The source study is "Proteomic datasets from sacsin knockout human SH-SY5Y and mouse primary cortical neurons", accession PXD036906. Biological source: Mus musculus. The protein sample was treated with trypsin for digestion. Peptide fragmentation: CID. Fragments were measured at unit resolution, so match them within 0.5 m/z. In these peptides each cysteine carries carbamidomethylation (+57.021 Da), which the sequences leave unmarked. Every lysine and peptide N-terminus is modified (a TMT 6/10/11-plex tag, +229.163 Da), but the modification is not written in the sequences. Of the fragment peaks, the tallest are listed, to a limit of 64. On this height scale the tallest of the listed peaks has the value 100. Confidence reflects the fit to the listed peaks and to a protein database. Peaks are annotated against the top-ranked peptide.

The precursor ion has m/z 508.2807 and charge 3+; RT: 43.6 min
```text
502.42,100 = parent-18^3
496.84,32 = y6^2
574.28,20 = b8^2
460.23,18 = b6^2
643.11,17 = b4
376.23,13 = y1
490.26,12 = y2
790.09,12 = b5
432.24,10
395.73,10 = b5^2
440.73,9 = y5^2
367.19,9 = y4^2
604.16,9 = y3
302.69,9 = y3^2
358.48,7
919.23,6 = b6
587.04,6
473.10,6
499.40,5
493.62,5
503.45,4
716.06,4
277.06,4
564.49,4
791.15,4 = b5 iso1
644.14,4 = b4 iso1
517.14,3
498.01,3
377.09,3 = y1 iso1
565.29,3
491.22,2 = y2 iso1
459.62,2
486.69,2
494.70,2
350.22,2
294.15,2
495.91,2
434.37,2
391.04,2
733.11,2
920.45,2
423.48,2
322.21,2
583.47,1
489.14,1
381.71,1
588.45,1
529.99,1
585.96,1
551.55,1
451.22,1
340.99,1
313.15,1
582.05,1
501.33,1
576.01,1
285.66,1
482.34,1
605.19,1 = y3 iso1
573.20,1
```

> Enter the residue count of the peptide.
9 amino acid residues.

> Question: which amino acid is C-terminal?
Lysine, i.e. K.

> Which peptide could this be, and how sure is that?
NEGLFENNK
How sure: confident

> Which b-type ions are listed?
b4, b5, b6 and b8.

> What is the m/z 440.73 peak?
For m/z 440.73, the assignment is y5^2: the last 5 residues (FENNK), charge 2+.